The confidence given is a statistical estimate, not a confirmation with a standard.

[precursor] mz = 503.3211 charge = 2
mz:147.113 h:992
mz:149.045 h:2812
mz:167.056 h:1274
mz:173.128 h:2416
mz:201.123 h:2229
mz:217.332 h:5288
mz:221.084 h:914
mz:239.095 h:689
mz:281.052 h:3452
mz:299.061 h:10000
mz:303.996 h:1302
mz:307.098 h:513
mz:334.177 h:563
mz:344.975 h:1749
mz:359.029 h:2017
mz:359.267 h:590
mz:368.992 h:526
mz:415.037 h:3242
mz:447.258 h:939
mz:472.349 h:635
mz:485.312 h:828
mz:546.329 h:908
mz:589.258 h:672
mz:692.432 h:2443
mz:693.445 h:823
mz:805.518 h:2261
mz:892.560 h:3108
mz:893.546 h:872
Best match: ISIGYLLVK (prob. 99%)
Modified residues: none | Molecular formula: C49H84N10O12 | Precursor error: +0.6 ppm | Explained intensity: 30% | Bond coverage: 6 of 8 | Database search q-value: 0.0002 | Protein: Collagen alpha-2(IV) chain (COL4A2, Q7SIB3) | Taxon: Bos taurus
Peak labels:
147.113,y1
359.267,y3
472.349,y4
692.432,y6
805.518,y7
892.560,y8
201.123,b2
173.128,a2
334.177,IGY internal
447.258,IGYL internal

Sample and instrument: The material is from Bos taurus. The protein sample was treated with trypsin for digestion. Instrument used: Q Exactive. Fragmentation used: HCD.